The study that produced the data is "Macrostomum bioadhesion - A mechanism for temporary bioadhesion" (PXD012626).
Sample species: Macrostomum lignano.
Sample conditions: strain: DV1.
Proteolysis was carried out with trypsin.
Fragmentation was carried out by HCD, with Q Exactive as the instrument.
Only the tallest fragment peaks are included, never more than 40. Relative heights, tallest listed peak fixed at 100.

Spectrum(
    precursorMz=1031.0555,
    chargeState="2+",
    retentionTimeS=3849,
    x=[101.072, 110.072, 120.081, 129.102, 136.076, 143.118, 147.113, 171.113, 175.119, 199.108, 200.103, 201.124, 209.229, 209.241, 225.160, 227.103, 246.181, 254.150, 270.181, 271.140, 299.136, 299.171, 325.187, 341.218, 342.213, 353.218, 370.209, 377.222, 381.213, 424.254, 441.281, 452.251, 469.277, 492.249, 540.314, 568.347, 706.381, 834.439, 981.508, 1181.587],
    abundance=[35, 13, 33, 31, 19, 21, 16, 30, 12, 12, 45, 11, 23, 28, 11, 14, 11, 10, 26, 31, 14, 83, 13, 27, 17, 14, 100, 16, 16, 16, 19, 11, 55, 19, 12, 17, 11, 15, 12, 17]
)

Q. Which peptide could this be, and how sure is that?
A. VAQAVVAQLAEFGATLDMVK (99%)

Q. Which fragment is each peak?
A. 101.072: Imm-Q, 120.081: Imm-F, 129.102: y1-H2O, 143.118: a2, 147.113: y1, 171.113: b2, 200.103: internal AQ, 246.181: y2, 270.181: internal AVV, 271.140: internal AQA, 299.171: b3, 341.218: internal AVVA, 342.213: a4, 370.209: b4, 377.222: y3, 441.281: a5, 452.251: b5-NH3, 469.277: b5, 492.249: y4, 568.347: b6, 706.381: y6, 834.439: y8, 981.508: y9, 1181.587: y11

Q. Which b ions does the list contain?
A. b2, b3, b4, b5 and b6.

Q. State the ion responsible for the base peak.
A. The peak at m/z 370.209 is b4: the first 4 residues (VAQA), charge 1+.

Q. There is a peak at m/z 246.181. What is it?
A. The m/z 246.181 peak is y2, meaning the last 2 residues (VK), charge 1+.